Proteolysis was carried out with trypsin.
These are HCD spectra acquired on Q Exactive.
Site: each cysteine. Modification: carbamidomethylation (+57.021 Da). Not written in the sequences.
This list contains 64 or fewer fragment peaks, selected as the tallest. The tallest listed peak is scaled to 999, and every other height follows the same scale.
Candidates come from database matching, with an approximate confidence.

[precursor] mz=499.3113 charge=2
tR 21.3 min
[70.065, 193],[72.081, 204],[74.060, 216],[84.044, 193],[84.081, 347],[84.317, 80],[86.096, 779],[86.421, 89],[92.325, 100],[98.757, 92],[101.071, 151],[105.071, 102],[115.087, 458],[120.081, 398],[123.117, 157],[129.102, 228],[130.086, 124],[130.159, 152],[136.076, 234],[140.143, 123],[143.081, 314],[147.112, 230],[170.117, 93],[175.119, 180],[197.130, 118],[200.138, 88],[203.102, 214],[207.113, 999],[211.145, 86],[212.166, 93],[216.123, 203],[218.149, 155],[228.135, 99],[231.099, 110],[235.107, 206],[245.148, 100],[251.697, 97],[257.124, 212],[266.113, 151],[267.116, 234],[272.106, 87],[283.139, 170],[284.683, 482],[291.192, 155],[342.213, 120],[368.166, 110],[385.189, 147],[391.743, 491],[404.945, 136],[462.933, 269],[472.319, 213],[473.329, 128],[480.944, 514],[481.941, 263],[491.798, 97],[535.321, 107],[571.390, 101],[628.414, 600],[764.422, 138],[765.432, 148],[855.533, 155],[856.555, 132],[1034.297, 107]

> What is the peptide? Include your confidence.
- AAGGLGVIIAR (firm, 99%)

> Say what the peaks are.
V immonium = 72.081 | L/I immonium = 86.096 | a2 = 115.087 | b2 = 143.081 | y1 = 175.119 | GGL internal = 228.135 | b4 = 257.124 | y3-NH3 = 342.213 | y4 = 472.319 | y5 = 571.390 | y6 = 628.414 | y9 = 855.533

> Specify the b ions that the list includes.
b2 and b4.